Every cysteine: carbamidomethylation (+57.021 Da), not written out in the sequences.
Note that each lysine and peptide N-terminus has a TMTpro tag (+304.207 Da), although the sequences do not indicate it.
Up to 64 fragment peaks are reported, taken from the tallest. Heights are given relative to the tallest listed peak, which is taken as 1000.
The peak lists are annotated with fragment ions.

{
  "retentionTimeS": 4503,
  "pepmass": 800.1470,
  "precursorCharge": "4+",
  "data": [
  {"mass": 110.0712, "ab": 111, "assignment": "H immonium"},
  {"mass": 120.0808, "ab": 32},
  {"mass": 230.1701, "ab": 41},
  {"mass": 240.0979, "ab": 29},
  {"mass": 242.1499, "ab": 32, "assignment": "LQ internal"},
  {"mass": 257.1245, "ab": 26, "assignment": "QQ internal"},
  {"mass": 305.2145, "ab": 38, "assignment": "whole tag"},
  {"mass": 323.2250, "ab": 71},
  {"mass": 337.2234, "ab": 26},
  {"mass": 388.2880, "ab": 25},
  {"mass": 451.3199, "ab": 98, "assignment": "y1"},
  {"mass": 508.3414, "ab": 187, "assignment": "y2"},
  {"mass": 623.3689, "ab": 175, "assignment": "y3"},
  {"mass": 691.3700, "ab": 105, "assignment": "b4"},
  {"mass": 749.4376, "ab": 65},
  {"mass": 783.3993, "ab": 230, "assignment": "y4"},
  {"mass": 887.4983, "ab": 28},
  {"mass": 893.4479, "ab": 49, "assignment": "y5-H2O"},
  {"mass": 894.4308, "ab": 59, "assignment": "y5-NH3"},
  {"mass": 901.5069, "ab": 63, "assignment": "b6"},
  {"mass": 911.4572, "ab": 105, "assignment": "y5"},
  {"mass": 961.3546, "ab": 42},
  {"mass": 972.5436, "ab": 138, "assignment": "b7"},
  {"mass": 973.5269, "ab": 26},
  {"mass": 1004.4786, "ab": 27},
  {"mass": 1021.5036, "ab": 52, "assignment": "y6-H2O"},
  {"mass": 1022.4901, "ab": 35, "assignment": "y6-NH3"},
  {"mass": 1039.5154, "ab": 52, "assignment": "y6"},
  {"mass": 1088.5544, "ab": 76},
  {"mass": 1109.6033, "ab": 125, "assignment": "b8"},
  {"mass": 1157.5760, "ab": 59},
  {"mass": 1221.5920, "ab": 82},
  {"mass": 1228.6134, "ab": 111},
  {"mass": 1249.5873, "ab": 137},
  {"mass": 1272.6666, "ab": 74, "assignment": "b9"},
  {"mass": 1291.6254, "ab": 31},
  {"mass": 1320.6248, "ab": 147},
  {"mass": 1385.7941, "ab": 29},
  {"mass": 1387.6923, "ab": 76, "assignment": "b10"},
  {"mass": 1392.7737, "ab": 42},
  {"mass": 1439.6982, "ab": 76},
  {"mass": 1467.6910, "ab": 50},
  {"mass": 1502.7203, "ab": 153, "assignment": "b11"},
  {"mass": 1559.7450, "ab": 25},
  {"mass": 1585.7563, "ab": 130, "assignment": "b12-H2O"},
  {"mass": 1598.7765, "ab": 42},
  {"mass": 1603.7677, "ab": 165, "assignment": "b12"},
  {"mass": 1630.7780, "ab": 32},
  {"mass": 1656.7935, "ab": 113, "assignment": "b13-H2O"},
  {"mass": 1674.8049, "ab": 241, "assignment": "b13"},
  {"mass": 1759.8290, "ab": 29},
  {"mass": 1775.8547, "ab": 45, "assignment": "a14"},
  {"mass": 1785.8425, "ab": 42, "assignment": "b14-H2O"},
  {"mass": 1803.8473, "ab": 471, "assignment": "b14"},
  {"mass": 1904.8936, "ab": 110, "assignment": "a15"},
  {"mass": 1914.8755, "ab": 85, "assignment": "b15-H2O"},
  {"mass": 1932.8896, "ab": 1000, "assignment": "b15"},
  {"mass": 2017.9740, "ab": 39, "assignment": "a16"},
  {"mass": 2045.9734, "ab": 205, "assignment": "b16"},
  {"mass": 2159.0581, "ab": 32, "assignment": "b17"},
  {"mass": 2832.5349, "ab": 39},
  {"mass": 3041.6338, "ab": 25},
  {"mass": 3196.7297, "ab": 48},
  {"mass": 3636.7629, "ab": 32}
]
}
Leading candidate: NASNPLAHYDDTAEEILQQCDGK, very strong, 99%
PTMs: only the fixed ones
Backbone bonds with an ion: 18 of 22
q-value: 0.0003
From protein: Cystathionine beta-synthase (Cbs, P32232)
Location: 222-244
Taxon: Rattus norvegicus
Neutral mass: 3196.559 Da
Order taken from the database: N1-N4, P5-L6

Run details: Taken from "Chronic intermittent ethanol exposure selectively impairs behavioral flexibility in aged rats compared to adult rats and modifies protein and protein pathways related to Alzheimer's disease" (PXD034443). The biological source of the sample is Rattus norvegicus. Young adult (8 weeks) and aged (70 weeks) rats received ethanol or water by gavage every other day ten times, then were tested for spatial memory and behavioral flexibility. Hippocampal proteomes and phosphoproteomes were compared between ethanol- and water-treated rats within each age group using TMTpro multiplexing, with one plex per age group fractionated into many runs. Sample details: material: hippocampus; time: young adult (8 weeks old at start); tmt mix: ethanol gavage and water gavage rats; fraction: 15. Digested with trypsin. Recorded on Q Exactive HF.